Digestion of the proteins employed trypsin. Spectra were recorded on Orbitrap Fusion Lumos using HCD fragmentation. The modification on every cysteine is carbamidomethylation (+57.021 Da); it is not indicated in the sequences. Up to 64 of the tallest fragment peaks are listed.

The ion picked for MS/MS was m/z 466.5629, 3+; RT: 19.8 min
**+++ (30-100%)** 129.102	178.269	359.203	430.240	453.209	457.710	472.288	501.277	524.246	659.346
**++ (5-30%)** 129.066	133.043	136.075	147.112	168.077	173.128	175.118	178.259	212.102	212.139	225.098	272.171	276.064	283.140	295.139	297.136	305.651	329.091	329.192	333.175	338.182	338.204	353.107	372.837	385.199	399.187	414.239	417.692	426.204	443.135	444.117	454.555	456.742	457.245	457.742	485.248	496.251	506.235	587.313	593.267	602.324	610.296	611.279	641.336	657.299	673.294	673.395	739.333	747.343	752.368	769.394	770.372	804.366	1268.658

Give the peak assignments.
175.118 (y_1), 272.171 (y_2), 329.192 (y_3), 430.240 (y_4), 501.277 (y_5), 602.324 (y_6), 659.346 (y_7), 225.098 (b_2), 338.182 (b_3), 453.209 (b_4), 524.246 (b_5), 611.279 (b_6), 739.333 (b_7), 641.336 (y_7-H2O), 769.394 (y_8-H2O), 770.372 (y_8-NH3), 385.199 (y_8-H2O²⁺), 506.235 (b_5-H2O), 593.267 (b_6-H2O), 297.136 (b_6-H2O²⁺), 496.251 (a_5)

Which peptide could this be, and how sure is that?
HSLDASQGTATGPR [confident]

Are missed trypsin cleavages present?
No missed cleavages.